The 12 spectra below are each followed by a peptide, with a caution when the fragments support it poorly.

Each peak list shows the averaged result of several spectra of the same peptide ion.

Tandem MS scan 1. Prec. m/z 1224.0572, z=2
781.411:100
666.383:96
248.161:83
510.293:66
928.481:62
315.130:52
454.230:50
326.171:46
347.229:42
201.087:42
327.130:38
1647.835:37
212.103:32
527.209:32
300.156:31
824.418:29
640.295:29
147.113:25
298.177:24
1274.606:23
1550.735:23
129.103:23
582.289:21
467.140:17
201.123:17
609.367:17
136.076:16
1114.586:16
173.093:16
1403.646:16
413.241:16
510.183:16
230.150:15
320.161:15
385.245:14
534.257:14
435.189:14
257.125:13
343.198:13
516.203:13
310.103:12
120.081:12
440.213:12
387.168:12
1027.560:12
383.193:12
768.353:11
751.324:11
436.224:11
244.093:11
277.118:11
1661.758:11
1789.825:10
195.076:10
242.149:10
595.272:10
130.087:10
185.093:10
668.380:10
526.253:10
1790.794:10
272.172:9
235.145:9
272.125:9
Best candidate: AENPDIQQ[Deamidated]FEC[Carbamidomethyl]SVFN[Deamidated]GVYVTK
Chance of being right: 90%
Competing matches: AENPDIQ[Deamidated]QFEC[Carbamidomethyl]SVFN[Deamidated]GVYVTK, 5%
The doubt is over which residue is modified.
Peak annotations for the leading candidate:
120.081 → imm F
129.103 → y1-H2O+
130.087 → y1-NH3+
136.076 → imm Y
147.113 → y1+
173.093 → a2+
201.087 → b2+
201.123 → internal VT
212.103 → internal NP
230.150 → y2-H2O+
242.149 → internal IQ
244.093 → internal EN
248.161 → y2+
272.125 → internal N[Deamidated]GV
277.118 → internal Q[Deamidated]F
315.130 → b3+
320.161 → internal GVY
326.171 → internal PDI
327.130 → internal NPD
347.229 → y3+
435.189 → internal N[Deamidated]GVY
440.213 → internal NPDI
454.230 → internal PDIQ
510.183 → b5-NH3+
510.293 → y4+
527.209 → b5+
609.367 → y5+
640.295 → b6+
666.383 → y6+
751.324 → b7-NH3+
768.353 → b7+
781.411 → y7+
928.481 → y8+
1114.586 → y10+
1274.606 → y11+
1403.646 → y12+
1550.735 → y13+
1661.758 → y14-H2O+
1789.825 → y15-H2O+
1790.794 → y15-NH3+

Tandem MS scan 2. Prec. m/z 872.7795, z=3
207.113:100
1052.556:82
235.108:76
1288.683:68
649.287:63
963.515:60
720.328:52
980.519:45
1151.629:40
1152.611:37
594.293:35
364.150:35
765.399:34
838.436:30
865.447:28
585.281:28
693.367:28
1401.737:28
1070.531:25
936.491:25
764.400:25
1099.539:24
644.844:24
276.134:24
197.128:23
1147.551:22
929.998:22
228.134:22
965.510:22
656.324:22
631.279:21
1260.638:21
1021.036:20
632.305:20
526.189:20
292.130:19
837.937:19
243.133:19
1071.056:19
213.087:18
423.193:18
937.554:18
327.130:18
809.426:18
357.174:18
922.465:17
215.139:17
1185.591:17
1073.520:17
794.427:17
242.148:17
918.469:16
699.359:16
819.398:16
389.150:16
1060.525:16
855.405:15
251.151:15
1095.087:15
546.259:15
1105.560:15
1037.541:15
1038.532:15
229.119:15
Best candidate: AADN[Deamidated]GNLTAISWIHVSSLFLQAMR
Chance of being right: 70%
Competing matches: AADNGN[Deamidated]LTAISWIHVSSLFLQAMR, 15%
The doubt is over which residue is modified.
Peak annotations for the leading candidate:
526.189 → b6-H2O+
644.844 → y11++
765.399 → y6+
794.427 → y13++
837.937 → y14++
838.436 → y14++ M+1
929.998 → y16++
965.510 → y8+
980.519 → y17++
1052.556 → y9+
1147.551 → b22-NH3++
1151.629 → y10+
1288.683 → y11+
1401.737 → y12+

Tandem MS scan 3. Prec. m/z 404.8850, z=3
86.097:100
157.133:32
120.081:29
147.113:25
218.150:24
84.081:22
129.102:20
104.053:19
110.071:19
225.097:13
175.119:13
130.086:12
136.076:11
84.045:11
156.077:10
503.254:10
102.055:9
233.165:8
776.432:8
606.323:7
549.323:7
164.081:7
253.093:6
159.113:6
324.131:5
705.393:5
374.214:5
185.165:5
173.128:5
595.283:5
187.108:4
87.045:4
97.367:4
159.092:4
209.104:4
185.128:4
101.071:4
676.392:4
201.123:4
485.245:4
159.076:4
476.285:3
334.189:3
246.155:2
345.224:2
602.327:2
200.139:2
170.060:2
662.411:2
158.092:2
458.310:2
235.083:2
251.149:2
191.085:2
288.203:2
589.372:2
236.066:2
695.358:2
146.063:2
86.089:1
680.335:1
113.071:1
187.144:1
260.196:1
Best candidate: ALN[Deamidated]HAVSLGMAK
Chance of being right: 99%
Competing matches: none found
Peak annotations:
84.081 → imm K-NH3
86.097 → imm L/I
104.053 → imm M
110.071 → imm H
129.102 → y1-H2O+
130.086 → y1-NH3+
147.113 → y1+
157.133 → a2+
159.113 → internal VS-CO
185.128 → b2+
187.108 → internal VS
200.139 → y2-H2O+
201.123 → y2-NH3+
209.104 → internal HA
218.150 → y2+
225.097 → internal N[Deamidated]H-CO
253.093 → internal N[Deamidated]H
324.131 → internal N[Deamidated]HA
606.323 → y6+
705.393 → y7+
776.432 → y8+

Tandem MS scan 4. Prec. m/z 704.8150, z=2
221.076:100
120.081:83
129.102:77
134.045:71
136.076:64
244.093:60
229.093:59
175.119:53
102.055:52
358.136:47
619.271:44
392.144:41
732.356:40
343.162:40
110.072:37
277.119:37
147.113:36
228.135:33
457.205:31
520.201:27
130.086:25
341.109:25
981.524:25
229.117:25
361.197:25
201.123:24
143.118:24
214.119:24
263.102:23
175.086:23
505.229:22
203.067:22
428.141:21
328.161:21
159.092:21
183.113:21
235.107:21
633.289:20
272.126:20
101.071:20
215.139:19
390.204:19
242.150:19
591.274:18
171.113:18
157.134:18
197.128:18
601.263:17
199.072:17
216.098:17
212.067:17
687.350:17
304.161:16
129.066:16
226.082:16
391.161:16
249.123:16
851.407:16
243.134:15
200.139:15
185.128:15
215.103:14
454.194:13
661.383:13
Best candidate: AGVDFEIVNNESD
Chance of being right: 99%
Competing matches: none found
Peak annotations:
101.071 → a2+
102.055 → imm E
120.081 → imm F
129.066 → b2+
134.045 → y1+
200.139 → a3+
203.067 → y2-H2O+
221.076 → y2+
228.135 → b3+
272.126 → internal GVD
328.161 → internal VNN
343.162 → b4+
358.136 → internal NNE
390.204 → internal FEI
392.144 → internal DFE
457.205 → internal VNNE
505.229 → internal DFEI
591.274 → a6+
601.263 → b6-H2O+
619.271 → b6+
732.356 → b7+

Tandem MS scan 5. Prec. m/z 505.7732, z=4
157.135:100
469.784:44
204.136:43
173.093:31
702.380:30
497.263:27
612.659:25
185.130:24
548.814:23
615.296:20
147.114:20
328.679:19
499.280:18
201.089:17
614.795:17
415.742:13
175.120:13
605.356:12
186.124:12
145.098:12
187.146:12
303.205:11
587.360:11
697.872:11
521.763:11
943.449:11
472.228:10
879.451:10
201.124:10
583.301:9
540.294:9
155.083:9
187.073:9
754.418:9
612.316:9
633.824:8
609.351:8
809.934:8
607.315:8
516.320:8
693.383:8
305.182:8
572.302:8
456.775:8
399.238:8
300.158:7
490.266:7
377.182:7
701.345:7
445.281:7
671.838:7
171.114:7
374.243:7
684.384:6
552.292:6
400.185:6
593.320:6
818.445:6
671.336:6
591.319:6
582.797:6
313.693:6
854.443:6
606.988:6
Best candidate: AIAEQLKYTGN[Deamidated]KDAAAAVGK
Chance of being right: 99%
Competing matches: none found
Peak annotations:
147.114 → y1+
157.135 → a2+
171.114 → internal AV
173.093 → internal AE-CO
185.130 → b2+
186.124 → y2-H2O+
187.073 → internal DA
201.089 → internal AE
204.136 → y2+
303.205 → y3+
374.243 → y4+
415.742 → y9++
445.281 → y5+
516.320 → y6+
552.292 → y12++
587.360 → y7+
612.659 → y18+++
633.824 → y13++
697.872 → y14++
702.380 → y8+
754.418 → y15++
809.934 → y16-NH3++
818.445 → y16++

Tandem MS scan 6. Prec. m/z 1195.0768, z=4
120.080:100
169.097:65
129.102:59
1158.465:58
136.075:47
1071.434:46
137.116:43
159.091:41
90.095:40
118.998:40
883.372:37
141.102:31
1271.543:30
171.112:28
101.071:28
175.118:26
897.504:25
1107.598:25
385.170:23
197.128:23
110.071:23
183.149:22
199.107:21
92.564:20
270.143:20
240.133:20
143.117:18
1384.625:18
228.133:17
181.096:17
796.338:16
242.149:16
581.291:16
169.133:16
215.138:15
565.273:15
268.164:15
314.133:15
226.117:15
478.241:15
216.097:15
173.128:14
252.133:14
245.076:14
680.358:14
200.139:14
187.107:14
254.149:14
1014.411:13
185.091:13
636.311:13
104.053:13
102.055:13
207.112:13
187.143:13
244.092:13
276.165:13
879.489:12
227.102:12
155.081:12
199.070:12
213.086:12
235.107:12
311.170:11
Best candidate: AKPLAESSIPSEALTAVSEALPAATADDDDSQQLLLSGMSC[Carbamidomethyl]ASCVTR
Chance of being right: 90%
Competing matches: none found
Peak annotations:
101.071 → imm Q
102.055 → imm E
104.053 → imm M
175.118 → y1+
197.128 → b4-NH3++
200.139 → b2+
240.133 → internal PAA
276.165 → y2+
314.133 → internal PSE
385.170 → internal PSEA
478.241 → y4+
565.273 → y5+
636.311 → y6+
680.358 → b7-NH3+
796.338 → y7+
879.489 → b9-H2O+
883.372 → y8+
897.504 → b9+
1014.411 → y9+
1071.434 → y10+
1158.465 → y11+
1271.543 → y12+
1384.625 → y13+

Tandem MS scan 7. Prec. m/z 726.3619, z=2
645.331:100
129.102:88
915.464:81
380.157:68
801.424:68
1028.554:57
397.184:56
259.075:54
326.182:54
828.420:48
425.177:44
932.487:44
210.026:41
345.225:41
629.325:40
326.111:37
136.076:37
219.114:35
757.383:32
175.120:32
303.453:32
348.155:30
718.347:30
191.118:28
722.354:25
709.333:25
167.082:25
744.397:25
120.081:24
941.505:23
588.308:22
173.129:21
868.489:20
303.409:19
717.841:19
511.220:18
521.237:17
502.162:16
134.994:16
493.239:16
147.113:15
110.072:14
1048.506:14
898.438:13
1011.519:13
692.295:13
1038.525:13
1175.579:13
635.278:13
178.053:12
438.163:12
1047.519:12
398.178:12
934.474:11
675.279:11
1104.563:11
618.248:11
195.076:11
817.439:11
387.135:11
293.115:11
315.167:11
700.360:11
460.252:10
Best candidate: AFEYIAGAPQEQK
Chance of being right: 99%
Competing matches: none found
Peak annotations:
120.081 → imm F
129.102 → y1-H2O+
136.076 → imm Y
147.113 → y1+
191.118 → a2+
219.114 → b2+
348.155 → b3+
511.220 → b4+
629.325 → y5+
700.360 → y6+
717.841 → precursor-NH3++
718.347 → precursor-NH3++ M+1
757.383 → y7+
828.420 → y8+
941.505 → y9+
1048.506 → b10+
1104.563 → y10+

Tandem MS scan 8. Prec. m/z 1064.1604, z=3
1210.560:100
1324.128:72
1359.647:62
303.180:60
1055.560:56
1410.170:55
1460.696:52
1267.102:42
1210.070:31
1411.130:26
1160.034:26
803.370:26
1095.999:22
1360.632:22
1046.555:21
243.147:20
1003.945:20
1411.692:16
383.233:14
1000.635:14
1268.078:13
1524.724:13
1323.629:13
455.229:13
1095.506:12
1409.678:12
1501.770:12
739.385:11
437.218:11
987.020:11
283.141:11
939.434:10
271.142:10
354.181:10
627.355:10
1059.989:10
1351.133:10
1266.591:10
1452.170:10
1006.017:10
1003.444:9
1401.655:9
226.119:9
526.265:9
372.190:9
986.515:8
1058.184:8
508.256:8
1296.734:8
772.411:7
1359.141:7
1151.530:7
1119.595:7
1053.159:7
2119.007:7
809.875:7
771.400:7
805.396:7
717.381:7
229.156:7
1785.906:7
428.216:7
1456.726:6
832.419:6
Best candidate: AAGATTANITQAIEQMRGGESVN[Deamidated]DQGAEDQR
Chance of being right: 99%
Competing matches: none found
Peak annotations:
243.147 → a4+
271.142 → b4+
303.180 → y2+
354.181 → b5-H2O+
372.190 → b5+
455.229 → b6-H2O+
526.265 → b7-H2O+
771.400 → b9+
803.370 → y7+
809.875 → y15++
939.434 → y17++
986.515 → b20++
987.020 → b20++ M+1
1003.945 → y18++
1058.184 → precursor-H2O+++
1095.999 → y20++
1151.530 → y21-NH3++
1160.034 → y21++
1210.560 → y22++
1267.102 → y23++
1324.128 → y24++
1351.133 → y25-NH3++
1359.647 → y25++
1401.655 → y26-NH3++
1410.170 → y26++
1452.170 → y27-NH3++
1460.696 → y27++
1524.724 → y29++
1785.906 → b18+

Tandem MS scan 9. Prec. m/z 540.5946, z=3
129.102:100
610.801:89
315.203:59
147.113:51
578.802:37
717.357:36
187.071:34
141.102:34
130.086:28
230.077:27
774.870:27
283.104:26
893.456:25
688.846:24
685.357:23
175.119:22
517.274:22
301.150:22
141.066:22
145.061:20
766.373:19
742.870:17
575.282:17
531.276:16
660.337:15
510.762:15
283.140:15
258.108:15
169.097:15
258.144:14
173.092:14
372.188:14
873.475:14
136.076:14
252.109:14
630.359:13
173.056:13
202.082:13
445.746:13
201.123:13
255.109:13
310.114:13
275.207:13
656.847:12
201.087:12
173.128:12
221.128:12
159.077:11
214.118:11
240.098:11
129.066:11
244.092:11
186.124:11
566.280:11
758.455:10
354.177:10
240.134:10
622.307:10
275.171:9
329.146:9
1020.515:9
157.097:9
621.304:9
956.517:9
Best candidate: AN[Deamidated]GGVAEM[Oxidation]DKINQQK
Chance of being right: 99%
Competing matches: none found
Peak annotations:
129.102 → y1-H2O+
130.086 → y1-NH3+
147.113 → y1+
159.077 → a2+
187.071 → b2+
214.118 → internal GGV
230.077 → internal N[Deamidated]GG
244.092 → b3+
258.144 → y2-NH3+
275.171 → y2+
283.104 → b4-H2O+
329.146 → internal N[Deamidated]GGV
510.762 → y8++
517.274 → y4+
566.280 → y9-H2O++
575.282 → y9++
578.802 → y10-CH4SO++
610.801 → y10++
630.359 → y5+
656.847 → y12-CH4SO++
660.337 → y11++
685.357 → y13-CH4SO++
688.846 → y12++
717.357 → y13++
742.870 → y14-CH4SO++
758.455 → y6+
774.870 → y14++
873.475 → y7+
956.517 → y8-CH4SO+
1020.515 → y8+

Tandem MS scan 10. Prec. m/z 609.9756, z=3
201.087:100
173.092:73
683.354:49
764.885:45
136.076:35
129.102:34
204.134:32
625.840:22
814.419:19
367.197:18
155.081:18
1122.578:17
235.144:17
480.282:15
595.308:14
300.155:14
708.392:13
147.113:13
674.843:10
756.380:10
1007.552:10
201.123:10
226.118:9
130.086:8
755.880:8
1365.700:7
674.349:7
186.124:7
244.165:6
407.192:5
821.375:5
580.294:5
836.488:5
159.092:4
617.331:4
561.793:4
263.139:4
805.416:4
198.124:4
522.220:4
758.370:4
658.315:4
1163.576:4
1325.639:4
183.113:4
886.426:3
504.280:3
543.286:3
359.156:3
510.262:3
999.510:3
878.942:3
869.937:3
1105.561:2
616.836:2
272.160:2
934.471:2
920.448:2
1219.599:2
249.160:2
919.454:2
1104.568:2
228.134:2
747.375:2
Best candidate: AEVYN[Deamidated]KDGNKLDLYGK
Chance of being right: 99%
Competing matches: none found
Peak annotations:
129.102 → y1-H2O+
130.086 → y1-NH3+
136.076 → imm Y
147.113 → y1+
173.092 → a2+
186.124 → y2-H2O+
201.087 → b2+
204.134 → y2+
235.144 → internal VY-CO
263.139 → internal VY
272.160 → a3+
300.155 → b3+
359.156 → internal N[Deamidated]KD
367.197 → y3+
407.192 → internal YN[Deamidated]K
480.282 → y4+
504.280 → y9++
510.262 → y13+++
522.220 → internal YN[Deamidated]KD
543.286 → y14+++
561.793 → y10++
595.308 → y5+
616.836 → y11-H2O++
625.840 → y11++
674.349 → y12-H2O++
674.843 → y12-H2O++ M+1
683.354 → y12++
708.392 → y6+
755.880 → y13-H2O++
756.380 → y13-H2O++ M+1
764.885 → y13++
805.416 → y14-H2O++
814.419 → y14++
836.488 → y7+
869.937 → y15-H2O++
878.942 → y15++
1007.552 → y9+
1104.568 → y10-H2O+
1105.561 → y10-NH3+
1122.578 → y10+
1365.700 → y12+

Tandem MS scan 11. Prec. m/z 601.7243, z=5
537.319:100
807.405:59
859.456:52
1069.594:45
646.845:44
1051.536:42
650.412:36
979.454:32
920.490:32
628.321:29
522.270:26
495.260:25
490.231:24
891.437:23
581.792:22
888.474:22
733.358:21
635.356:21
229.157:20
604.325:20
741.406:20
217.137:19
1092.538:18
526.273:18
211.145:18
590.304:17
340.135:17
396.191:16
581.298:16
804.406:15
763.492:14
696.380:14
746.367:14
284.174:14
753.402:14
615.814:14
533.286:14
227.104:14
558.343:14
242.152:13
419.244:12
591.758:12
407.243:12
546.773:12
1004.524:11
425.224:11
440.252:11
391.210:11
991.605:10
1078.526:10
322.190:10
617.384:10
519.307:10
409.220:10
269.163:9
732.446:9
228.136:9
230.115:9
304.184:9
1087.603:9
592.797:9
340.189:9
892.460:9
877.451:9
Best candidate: ALHEAIGDIMVPVHTGN[Deamidated]GSIDLIIPGVHK
Chance of being right: 90%
Competing matches: none found
Peak annotations:
242.152 → internal AIG
269.163 → y5++
284.174 → y2+
322.190 → b3+
391.210 → internal PGVH
495.260 → b14+++
522.270 → b5+
526.273 → b10++
537.319 → y5+
635.356 → b6+
763.492 → y7+
807.405 → b8+
920.490 → b9+
991.605 → y9+
1051.536 → b10+

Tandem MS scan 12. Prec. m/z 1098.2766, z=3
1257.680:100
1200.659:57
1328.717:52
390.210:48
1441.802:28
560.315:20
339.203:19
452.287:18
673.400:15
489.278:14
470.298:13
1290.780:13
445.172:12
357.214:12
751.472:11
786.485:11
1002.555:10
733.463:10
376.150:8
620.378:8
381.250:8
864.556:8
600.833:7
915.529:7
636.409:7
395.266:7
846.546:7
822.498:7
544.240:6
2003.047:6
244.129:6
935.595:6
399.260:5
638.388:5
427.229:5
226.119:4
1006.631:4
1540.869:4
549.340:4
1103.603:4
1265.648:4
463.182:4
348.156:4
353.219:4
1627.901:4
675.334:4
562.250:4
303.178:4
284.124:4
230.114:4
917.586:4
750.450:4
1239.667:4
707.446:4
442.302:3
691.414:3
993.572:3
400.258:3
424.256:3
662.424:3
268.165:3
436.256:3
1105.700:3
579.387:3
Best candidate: ALITAPLAIAAVNAPDYSVIAGPTSEILAVSQR
Chance of being right: 99%
Competing matches: none found
Peak annotations:
226.119 → internal AGP
284.124 → internal APD
303.178 → y2+
339.203 → internal IAGP
353.219 → internal APLA
376.150 → internal PDY
381.250 → b4-H2O+
390.210 → y3+
395.266 → internal PLAI
399.260 → b4+
442.302 → a5+
452.287 → b5-H2O+
463.182 → internal PDYS
470.298 → b5+
489.278 → y4+
549.340 → b6-H2O+
560.315 → y5+
562.250 → internal PDYSV
600.833 → y11++
662.424 → b7-H2O+
673.400 → y6+
675.334 → internal PDYSVI
733.463 → b8-H2O+
751.472 → b8+
786.485 → y7+
846.546 → b9-H2O+
864.556 → b9+
915.529 → y8+
917.586 → b10-H2O+
935.595 → b10+
1002.555 → y9+
1006.631 → b11+
1103.603 → y10+
1105.700 → b12+
1200.659 → y11+
1239.667 → y12-H2O+
1257.680 → y12+
1290.780 → b14+
1328.717 → y13+
1441.802 → y14+
1540.869 → y15+
1627.901 → y16+
2003.047 → y19+

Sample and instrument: Sample from Escherichia coli. Fragmentation was carried out by HCD.